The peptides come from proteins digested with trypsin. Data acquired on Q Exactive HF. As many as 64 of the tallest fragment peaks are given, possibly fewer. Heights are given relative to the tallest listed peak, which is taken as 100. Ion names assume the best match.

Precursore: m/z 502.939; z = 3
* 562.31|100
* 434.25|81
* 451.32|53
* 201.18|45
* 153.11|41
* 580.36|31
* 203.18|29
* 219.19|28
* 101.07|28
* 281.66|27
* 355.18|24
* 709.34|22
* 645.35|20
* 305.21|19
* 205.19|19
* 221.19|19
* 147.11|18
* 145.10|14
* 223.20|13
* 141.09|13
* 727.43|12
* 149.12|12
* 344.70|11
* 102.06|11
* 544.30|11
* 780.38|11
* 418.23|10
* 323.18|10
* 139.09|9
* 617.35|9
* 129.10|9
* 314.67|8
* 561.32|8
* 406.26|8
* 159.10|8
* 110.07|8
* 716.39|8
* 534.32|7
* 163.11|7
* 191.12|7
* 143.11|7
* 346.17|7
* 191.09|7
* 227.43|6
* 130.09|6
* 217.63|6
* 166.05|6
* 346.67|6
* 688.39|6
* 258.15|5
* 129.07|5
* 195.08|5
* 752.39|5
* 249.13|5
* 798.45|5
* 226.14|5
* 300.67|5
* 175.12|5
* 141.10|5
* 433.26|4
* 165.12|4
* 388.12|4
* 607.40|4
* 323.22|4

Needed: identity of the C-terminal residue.
That is lysine (K).

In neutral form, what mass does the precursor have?
Neutral mass: 1505.795 Da; formula: (m/z − 1.00728) × 3.

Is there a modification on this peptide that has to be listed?
Yes, it bears an iTRAQ 8-plex tag on the N-terminus, oxidation on M3 and an iTRAQ 8-plex tag on K7.

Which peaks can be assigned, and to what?
101.07 [immonium Q], 102.06 [immonium E], 305.21 [whole tag], 406.26 [a1], 434.25 [b1], 451.32 [y1], 534.32 [a2], 544.30 [b2-H2O], 562.31 [b2], 580.36 [y2], 645.35 [b3-CH4SO], 709.34 [b3], 716.39 [b4-CH4SO], 727.43 [y3], 752.39 [a4], 780.38 [b4], 798.45 [y4]

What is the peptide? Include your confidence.
1. [iTRAQ8plex]-EQM[Oxidation]AFEK[iTRAQ8plex] - 99%

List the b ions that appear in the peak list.
b1, b2, b3 and b4.

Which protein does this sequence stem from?
Coatomer subunit zeta (COPZ2, A0A452G7S8), residues 73 to 79; the same sequence is also encoded elsewhere (other genes: 2).

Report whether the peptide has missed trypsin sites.
It has none.

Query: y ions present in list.
y1, y2, y3 and y4.